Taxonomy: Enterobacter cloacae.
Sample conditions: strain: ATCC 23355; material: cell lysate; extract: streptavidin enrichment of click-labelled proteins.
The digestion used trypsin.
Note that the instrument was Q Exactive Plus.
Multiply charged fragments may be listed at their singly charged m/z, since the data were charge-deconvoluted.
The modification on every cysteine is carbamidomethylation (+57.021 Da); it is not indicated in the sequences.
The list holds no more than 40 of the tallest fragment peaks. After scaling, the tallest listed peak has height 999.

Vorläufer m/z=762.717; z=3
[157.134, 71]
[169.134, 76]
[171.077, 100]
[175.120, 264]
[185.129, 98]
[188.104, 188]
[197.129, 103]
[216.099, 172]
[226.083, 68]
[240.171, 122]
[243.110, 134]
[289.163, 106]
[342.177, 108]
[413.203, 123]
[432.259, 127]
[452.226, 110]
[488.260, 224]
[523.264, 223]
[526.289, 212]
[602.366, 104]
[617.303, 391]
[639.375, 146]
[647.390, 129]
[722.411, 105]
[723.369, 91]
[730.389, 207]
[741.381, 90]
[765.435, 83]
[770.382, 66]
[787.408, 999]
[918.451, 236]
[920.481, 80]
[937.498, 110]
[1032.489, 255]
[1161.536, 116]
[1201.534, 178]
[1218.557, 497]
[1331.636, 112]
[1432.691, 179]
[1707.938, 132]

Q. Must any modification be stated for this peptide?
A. Negative.

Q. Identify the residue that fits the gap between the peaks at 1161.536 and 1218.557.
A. The two peaks differ by 57.021; this matches glycine (G), residue mass 57.021.

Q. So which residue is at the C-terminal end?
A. That is arginine (R).

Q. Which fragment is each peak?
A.
175.120 → y1
488.260 → y4
617.303 → y5
730.389 → y6
787.408 → y7
918.451 → y8
1032.489 → y9
1161.536 → y10
1218.557 → y11
1331.636 → y12
1432.691 → y13
216.099 → b2
741.381 → b7
770.382 → y7-NH3
1201.534 → y11-NH3
723.369 → b7-H2O
937.498 → b9-H2O
188.104 → a2
169.134 → internal PV-CO
197.129 → internal PV
243.110 → internal NQ
413.203 → internal PVSE
526.289 → internal PVSEL
639.375 → internal PVSELI

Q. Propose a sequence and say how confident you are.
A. NTPVSELITLGENMGLENQAR (very strong)

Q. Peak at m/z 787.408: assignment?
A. For m/z 787.408, the assignment is y7: the last 7 residues (GLENQAR), charge 1+.

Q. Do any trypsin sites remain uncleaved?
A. None were missed.